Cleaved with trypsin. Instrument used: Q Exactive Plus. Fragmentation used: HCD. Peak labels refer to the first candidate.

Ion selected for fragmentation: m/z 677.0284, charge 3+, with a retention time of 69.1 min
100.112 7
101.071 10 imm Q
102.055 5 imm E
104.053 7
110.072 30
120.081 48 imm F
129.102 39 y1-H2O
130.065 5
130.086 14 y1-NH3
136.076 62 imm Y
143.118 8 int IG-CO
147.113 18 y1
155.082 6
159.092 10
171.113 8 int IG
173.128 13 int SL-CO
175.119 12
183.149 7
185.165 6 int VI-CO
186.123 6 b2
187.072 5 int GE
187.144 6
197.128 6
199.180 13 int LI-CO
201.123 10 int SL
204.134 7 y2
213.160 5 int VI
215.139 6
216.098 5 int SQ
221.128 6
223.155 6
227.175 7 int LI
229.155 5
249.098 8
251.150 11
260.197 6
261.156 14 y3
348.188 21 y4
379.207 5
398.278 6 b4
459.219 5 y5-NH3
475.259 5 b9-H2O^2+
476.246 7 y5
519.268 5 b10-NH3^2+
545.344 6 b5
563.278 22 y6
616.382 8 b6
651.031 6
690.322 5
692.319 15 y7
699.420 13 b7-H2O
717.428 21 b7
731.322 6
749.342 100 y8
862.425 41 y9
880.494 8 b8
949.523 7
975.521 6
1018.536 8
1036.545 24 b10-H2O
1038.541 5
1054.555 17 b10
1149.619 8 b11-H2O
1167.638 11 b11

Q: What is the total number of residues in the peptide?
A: The peptide is 20 residues long.

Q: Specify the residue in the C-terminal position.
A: That is lysine (K).

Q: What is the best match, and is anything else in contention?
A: KGVIFATYSSLIGESQSGGK
Confidence in the match: high, 99%

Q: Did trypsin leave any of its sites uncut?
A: 1: after K1.

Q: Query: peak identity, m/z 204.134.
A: Peak m/z 204.134 -> y2: the last 2 residues (GK), charge 1+.

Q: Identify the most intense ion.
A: The signal at m/z 749.342 is annotated y8: the last 8 residues (GESQSGGK), charge 1+.

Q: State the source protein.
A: Protein strawberry notch homolog 1 (SBNO1, A3KN83), residues 394 to 413.